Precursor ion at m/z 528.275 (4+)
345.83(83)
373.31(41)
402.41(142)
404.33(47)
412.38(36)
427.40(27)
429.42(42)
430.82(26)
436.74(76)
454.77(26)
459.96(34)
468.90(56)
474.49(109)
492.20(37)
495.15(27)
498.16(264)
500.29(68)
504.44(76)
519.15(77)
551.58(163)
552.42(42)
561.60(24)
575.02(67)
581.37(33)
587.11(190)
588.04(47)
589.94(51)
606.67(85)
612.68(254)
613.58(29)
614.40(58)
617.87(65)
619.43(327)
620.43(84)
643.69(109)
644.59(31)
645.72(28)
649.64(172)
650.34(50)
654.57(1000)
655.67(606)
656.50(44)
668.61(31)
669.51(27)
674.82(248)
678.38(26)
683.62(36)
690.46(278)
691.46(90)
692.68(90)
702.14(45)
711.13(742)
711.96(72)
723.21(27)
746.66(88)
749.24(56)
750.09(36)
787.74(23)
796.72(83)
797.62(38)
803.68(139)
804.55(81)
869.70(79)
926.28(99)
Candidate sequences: {"KIAGDELEHQGELADMIIK": 0.99}
PTMs: none; Formula: C91H152N24O31S; Calculated monoisotopic mass: 2109.0776 Da; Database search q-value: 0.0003; Observed mass: 2109.071 Da; Order not shown by the fragments: K1-E6, E8-E12, I17-K19
Peak labels: 345.83: y6++; 373.31: y3; 402.41: y7++; 474.49: b13+++; 498.16: b14+++; 504.44: y4; 614.40: b6; 619.43: y5; 620.43: y5 isotope; 654.57: b12++; 690.46: y6; 691.46: y6 isotope; 692.68: y12++; 711.13: b13++; 746.66: b14++; 803.68: y7; 804.55: y7 isotope; 926.28: b17++ or y17-H2O++

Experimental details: Metaproteomics of a methanogenic limonene-degrading enrichment culture containing Methanosaeta and the Omnitrophica (OP3) epibiont Candidatus Velamenicoccus archaeovorus, to study its predatory metabolism. Two replicate cultures were split by differential centrifugation into three cell fractions (10kS cells, 100S aggregates, 100S cells), each separated by SDS-PAGE into 10 gel slices. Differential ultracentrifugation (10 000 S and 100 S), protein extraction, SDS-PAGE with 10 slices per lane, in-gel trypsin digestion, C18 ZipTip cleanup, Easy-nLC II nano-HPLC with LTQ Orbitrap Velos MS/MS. Peptides were produced with trypsin as the protease. The fragmentation method was CID, and the measurements were made on LTQ Orbitrap Velos. The fragment scans are low resolution (about ±0.5 m/z).